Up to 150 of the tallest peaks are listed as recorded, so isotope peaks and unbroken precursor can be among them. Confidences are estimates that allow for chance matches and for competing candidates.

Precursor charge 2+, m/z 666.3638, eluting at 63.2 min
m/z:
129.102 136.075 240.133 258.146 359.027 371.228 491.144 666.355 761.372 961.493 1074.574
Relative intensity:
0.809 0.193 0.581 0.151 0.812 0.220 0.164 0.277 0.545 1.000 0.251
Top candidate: KEIM(ox)LRNQQR (60%)
Observed mass: 1330.713 Da
Assigned peaks: 240.133 [b2-H2O], 258.146 [b2], 371.228 [b3], 961.493 [y7], 1074.574 [y8]

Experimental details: In terms of species, the sample is from Chlamydomonas reinhardtii. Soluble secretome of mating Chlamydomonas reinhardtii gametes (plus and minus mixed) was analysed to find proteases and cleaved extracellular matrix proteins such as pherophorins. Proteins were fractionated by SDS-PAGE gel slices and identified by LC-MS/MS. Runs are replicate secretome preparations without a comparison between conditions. Experimental condition: material: soluble secretome of mating gametes; extract: SDS-PAGE gel slice, tryptic digest. The proteins were cleaved with trypsin. Data acquired on Orbitrap Fusion.